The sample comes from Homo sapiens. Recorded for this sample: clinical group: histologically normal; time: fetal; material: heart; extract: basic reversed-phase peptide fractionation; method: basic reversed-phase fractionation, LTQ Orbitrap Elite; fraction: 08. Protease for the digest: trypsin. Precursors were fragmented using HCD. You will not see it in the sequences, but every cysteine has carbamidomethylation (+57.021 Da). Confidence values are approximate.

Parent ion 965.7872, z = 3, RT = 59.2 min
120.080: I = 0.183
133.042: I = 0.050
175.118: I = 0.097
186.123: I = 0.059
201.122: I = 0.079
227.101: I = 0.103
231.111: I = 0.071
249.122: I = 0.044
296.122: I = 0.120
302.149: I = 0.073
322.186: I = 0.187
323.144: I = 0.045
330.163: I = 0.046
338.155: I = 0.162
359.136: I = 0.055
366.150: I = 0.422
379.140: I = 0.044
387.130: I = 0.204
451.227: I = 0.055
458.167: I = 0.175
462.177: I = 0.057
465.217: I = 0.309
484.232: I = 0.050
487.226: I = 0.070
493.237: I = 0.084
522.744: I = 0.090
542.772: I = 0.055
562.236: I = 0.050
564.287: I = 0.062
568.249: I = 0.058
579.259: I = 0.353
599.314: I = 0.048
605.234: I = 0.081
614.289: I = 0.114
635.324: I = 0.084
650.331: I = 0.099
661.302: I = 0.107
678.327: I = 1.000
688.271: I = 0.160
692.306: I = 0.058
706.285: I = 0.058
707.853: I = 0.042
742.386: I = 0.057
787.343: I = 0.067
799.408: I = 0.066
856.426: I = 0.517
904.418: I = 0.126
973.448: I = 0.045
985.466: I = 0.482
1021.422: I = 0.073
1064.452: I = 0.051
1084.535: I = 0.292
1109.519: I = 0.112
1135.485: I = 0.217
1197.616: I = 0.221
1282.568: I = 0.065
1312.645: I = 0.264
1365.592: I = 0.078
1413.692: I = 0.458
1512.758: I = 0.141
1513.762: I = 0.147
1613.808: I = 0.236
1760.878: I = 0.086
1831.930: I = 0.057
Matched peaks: 175.118: y1 | 322.186: y2 | 451.227: y3 | 614.289: y4 | 742.386: y5 | 799.408: y6 | 856.426: y7 | 985.466: y8 | 493.237: y8²⁺ | 1084.535: y9 | 542.772: y9²⁺ | 1197.616: y10 | 599.314: y10²⁺ | 1312.645: y11 | 1413.692: y12 | 1512.758: y13 | 1613.808: y14 | 1760.878: y15 | 1109.519: y19²⁺ | 366.150: b3 | 465.217: b4 | 579.259: b5 | 678.327: b6 | 904.418: b8 | 1064.452: b9 | 1135.485: b10 | 568.249: b10²⁺ | 692.306: b12²⁺ | 484.232: y8-H2O²⁺ | 562.236: b5-NH3 | 661.302: b6-NH3 | 1365.592: b12-H2O | 338.155: a3 | 650.331: a6 | 186.123: GK internal | 201.122: TV internal | 227.101: PE internal | 231.111: FT-H2O internal | 249.122: FT internal | 330.163: TDL internal | 379.140: CAF internal | 387.130: PEC internal | 458.167: PECA internal | 605.234: PECAF internal | 706.285: PECAFT internal | 120.080: imm F | 133.042: imm C(cam) | 1513.762: y13 iso1
Likeliest peptide: (carb)-ANHVNVPECAFTVTDLVEGGKYEFR
Confidence in the match: 90%
PTMs: carbamylation on the N-terminus; Precursor mass error: -9.0 ppm; Matched intensity: 87%; Bond coverage: 21 of 24; Source protein: Titin (TTN, Q8WZ42); Protein's organism: Homo sapiens